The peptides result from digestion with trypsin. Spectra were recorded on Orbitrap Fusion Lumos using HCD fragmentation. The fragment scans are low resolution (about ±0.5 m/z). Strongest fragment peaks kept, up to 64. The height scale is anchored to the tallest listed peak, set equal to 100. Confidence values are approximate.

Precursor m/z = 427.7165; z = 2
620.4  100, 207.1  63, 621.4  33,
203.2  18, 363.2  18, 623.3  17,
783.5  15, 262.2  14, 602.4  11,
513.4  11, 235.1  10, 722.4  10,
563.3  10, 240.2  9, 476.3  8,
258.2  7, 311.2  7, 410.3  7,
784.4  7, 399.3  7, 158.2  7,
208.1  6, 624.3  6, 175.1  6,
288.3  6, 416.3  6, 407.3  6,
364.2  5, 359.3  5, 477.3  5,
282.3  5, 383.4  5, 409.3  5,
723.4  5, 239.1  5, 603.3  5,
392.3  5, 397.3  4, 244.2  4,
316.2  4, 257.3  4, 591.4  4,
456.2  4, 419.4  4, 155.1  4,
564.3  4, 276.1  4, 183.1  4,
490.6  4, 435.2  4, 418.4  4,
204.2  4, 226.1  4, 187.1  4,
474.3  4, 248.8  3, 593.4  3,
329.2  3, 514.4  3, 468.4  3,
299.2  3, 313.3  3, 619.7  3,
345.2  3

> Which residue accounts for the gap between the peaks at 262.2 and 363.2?
The spacing comes out at 101.0. That corresponds to threonine (T), residue mass 101.0.

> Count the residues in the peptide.
Number of residues: 8.

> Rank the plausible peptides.
AYGSLTDK
Match probability: 99%
Also possible: none

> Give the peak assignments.
207.1 is a2+; 235.1 is b2+; 244.2 is y2-H2O+; 262.2 is y2+; 345.2 is y3-H2O+; 363.2 is y3+; 364.2 is y3+ M+1; 474.3 is b5-H2O+; 476.3 is y4+; 563.3 is y5+; 564.3 is y5+ M+1; 593.4 is b6+; 602.4 is y6-H2O+; 620.4 is y6+; 621.4 is y6+ M+1; 783.5 is y7+; 784.4 is y7+ M+1

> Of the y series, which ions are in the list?
y2, y3, y4, y5, y6 and y7.

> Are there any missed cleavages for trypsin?
None were missed.